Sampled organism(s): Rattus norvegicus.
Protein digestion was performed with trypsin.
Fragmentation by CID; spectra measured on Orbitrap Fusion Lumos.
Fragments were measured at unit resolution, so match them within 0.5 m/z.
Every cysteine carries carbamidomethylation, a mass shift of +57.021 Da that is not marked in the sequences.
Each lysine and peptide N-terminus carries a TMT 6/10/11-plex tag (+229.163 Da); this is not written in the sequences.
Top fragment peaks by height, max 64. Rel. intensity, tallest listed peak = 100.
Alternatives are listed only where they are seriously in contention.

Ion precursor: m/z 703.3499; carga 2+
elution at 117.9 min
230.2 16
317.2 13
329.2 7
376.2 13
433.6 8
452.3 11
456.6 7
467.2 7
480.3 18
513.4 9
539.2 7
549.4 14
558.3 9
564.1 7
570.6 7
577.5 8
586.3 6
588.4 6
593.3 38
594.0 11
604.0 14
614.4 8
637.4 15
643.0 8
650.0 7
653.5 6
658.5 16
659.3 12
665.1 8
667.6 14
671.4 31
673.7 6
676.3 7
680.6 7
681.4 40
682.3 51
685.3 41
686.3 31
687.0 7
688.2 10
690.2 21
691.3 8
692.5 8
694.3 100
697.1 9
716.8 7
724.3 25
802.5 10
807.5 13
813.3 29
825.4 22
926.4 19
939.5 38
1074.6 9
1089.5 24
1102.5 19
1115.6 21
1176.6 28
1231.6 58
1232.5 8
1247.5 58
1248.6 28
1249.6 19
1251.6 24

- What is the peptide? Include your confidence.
  SYLMTNYER
Confidence: 0.99

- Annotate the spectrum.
  467.2 [y3], 682.3 [y5], 813.3 [y6], 926.4 [y7], 1089.5 [y8], 317.2 [b1], 480.3 [b2], 593.3 [b3], 724.3 [b4], 825.4 [b5], 939.5 [b6], 1102.5 [b7], 1231.6 [b8], 807.5 [b5-H2O], 452.3 [a2], 1074.6 [a7], 694.3 [prec-H2O(2+)], 1232.5 [b8 13C]

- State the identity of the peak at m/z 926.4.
  m/z 926.4, ion y7, the last 7 residues (LMTNYER), charge 1+.

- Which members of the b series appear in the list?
  b1, b2, b3, b4, b5, b6, b7 and b8.

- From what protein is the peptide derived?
  gamma-glutamylcyclotransferase (Ggct, D3ZPV8), residues 134 to 142.